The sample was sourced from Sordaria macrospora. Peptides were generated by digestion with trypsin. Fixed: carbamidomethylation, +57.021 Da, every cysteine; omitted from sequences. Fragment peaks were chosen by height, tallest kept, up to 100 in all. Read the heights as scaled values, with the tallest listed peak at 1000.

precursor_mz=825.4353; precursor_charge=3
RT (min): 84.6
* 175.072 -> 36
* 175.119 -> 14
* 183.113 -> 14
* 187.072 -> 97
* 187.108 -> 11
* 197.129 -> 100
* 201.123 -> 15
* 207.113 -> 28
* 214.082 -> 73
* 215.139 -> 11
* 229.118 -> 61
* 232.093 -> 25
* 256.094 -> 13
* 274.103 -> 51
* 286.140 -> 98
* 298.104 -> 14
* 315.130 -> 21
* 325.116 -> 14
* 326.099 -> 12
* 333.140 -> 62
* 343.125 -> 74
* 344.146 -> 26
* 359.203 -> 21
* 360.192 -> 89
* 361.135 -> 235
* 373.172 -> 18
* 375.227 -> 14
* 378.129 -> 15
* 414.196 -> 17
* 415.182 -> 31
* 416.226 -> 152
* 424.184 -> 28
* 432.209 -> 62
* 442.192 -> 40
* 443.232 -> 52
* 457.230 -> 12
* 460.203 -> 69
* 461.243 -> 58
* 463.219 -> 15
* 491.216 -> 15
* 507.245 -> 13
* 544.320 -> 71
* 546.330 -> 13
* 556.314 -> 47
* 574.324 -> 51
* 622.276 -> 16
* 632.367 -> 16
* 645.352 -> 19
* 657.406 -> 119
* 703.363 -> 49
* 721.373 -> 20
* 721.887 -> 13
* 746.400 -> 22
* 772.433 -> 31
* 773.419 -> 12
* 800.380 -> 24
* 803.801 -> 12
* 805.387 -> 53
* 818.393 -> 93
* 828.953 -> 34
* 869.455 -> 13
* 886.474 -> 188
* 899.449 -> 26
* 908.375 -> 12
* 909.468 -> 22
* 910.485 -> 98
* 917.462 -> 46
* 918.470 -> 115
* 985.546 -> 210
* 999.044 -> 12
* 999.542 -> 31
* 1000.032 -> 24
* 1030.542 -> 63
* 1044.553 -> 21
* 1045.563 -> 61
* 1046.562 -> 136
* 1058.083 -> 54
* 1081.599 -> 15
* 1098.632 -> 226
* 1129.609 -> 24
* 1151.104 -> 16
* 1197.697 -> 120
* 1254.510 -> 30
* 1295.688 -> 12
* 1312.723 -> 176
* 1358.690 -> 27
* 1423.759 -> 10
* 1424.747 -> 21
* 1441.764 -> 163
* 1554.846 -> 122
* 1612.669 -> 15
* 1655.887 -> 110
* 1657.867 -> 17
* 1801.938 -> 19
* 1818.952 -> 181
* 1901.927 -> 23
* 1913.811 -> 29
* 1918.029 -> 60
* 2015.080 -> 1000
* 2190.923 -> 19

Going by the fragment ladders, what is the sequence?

Precursor m/z 825.4353, charge 3+, neutral mass 2473.284 Da.

Here is the y series, read from the C-terminus and starting from water plus a proton (19.018):
y1 175.119: +156.101 = R
y3 359.203: +184.084 = a mass that would fit P + S
y4 416.226: +57.023 = G
y5 544.320: +128.094 = K
y6 657.406: +113.086 = L/I
y7 772.433: +115.027 = D
y8 886.474: +114.041 = N
y9 985.546: +99.072 = V
y10 1098.632: +113.086 = L/I
y11 1197.697: +99.065 = V
y12 1312.723: +115.026 = D
y13 1441.764: +129.041 = E
y14 1554.846: +113.082 = L/I
y15 1655.887: +101.041 = T
y16 1818.952: +163.065 = Y
y17 1918.029: +99.077 = V
y18 2015.080: +97.051 = P
Last y -> MH+ (whole peptide): 459.21 = unidentified residues

The b ladder begins at 1.007 (a proton) and is read from the N-terminus:
b2 175.072: +174.065 = maybe S + S
b3 232.093: +57.021 = G
b4 361.135: +129.042 = E
b5 460.203: +99.068 = V

Combined: [174.065]GEVPVYTLEDVLVNDLKG[184.084]R. These steps give only the mass of each gap. Read L as L or I.

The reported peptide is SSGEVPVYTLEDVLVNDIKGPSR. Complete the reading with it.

SS accounts for the 174.065 gap (calc. 174.064).
PS accounts for the 184.084 gap (calc. 184.085).
The peptide's calculated mass is 2473.270 Da.

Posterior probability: 99%
Assigned peaks:
2015.080,y18
361.135,b4
1098.632,y10
985.546,y9
886.474,y8
1818.952,y16
1312.723,y12
1441.764,y13
416.226,y4
1554.846,y14
1197.697,y11
657.406,y6
1655.887,y15
197.129,int(VP)
286.140,int(GEV)
187.072,int(GE)
360.192,int(PVY)
343.125,b4-H2O
214.082,b3-H2O
544.320,y5
460.203,b5
432.209,a5
333.140,a4
229.118,int(EV)
1918.029,y17
461.243,int(PVYT)
574.324,int(PVYTL)
274.103,int(SGE)
703.363,int(PVYTLE)
442.192,b5-H2O
175.072,b2
772.433,y7
344.146,int(EDV)
232.093,b3
359.203,y3
1424.747,y13-NH3
1801.938,y16-NH3
373.172,int(SGEV)
201.123,int(EV-CO)
1081.599,y10-NH3
175.119,y1
869.455,y8-NH3
507.245,int(YTLE)
256.094,int(SGE-H2O)
457.230,int(LEDV)
999.044,y18-H2O²⁺
1295.688,y12-NH3
215.139,int(TL)
1423.759,y13-H2O